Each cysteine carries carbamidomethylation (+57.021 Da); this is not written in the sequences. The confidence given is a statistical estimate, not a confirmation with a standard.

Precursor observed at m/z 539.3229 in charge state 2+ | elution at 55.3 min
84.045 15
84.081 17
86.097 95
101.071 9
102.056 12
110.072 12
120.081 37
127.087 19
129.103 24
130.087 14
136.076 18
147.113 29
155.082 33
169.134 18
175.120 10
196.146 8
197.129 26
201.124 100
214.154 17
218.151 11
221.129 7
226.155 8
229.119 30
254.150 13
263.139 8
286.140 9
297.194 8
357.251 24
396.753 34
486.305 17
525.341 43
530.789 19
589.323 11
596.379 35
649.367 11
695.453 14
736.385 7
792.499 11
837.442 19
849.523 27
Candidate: DLGPVAPAPIK 0.99
Modified residues: none
Formula: C50H84N12O14
Calculated mass: 1076.6230 Da
Precursor error: +7.6 ppm
Intensity explained: 70%
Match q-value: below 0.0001
From protein: Microtubule-associated protein 6 (Map6, Q7TSJ2)
Location: 652-662
Species: Mus musculus
Fragment ions: 147.113 y1+ | 357.251 y3+ | 525.341 y5+ | 596.379 y6+ | 695.453 y7+ | 792.499 y8+ | 396.753 y8++ | 849.523 y9+ | 229.119 b2+ | 286.140 b3+ | 129.103 y1-H2O+ | 130.087 y1-NH3+ | 201.124 a2+ | 127.087 int(GP-CO) | 155.082 int(GP) | 169.134 int(PV-CO) | 197.129 int(PV) | 254.150 int(GPV) | 84.081 imm. K-NH3 | 86.097 imm. L/I

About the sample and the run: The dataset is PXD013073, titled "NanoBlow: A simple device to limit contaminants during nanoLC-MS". Source species: Mus musculus. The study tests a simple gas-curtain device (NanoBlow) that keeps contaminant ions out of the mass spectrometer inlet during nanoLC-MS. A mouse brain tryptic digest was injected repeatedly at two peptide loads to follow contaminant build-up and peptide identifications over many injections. Experimental condition: material: brain tryptic digest; dose: 100 ng peptide injected. Proteins were subjected to digestion with trypsin. Peptides were fragmented with HCD and the spectra were recorded on Q Exactive.